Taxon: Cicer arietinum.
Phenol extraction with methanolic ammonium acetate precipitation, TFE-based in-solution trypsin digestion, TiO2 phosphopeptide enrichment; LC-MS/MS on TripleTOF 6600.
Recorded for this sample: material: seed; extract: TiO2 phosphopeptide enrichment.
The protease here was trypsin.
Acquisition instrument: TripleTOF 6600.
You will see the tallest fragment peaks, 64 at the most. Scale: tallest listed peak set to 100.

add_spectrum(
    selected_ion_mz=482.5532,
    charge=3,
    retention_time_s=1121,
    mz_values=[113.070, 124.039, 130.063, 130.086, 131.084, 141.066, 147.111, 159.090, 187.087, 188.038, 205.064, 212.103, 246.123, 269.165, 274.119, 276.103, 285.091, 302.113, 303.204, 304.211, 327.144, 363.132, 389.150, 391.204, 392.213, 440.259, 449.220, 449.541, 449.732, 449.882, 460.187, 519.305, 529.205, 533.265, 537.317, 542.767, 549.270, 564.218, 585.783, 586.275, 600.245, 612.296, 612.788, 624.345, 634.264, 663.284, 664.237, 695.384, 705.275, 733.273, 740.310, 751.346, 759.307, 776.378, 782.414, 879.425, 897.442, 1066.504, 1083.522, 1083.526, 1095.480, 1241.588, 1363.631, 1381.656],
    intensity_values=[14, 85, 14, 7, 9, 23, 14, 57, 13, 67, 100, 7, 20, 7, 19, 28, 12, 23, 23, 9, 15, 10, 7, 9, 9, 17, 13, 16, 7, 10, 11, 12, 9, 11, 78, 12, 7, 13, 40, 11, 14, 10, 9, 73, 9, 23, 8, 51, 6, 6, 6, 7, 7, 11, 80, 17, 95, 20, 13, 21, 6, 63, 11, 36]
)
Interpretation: GM(ox)ASWDSASPHGVK [confident]
Modified residues: oxidation on M2 | Precursor error: -1.9 ppm | Explained intensity: 65% | Backbone bonds with an ion: 11 of 13 | Source protein: Lipoxygenase (LOC101491283, A0A1S2XBN2) | Residues: 612-625 | Protein's organism: Cicer arietinum | Residues whose order the peaks leave open: G1-M2, G12-V13
Assigned peaks:
mz,ion
130.09,y1-NH3
141.07,b2-CH4SO
147.11,y1
159.09,imm(W)
205.06,b2
212.10,b3-CH4SO
246.12,internal SW-CO
269.17,y5(2+)
274.12,internal SW
276.10,b3
302.11,internal WD
303.20,y3
363.13,b4
440.26,y4
449.22,y9(2+)
533.27,y10-H2O(2+)
537.32,y5
585.78,y11(2+)
600.25,b6-CH4SO
612.30,y12-H2O(2+)
612.79,y12-NH3(2+)
624.35,y6
664.24,b6
695.38,y7
733.27,b7-H2O
782.41,y8
879.43,y9-H2O
897.44,y9
1066.50,y10-NH3
1083.52,y10
1241.59,y12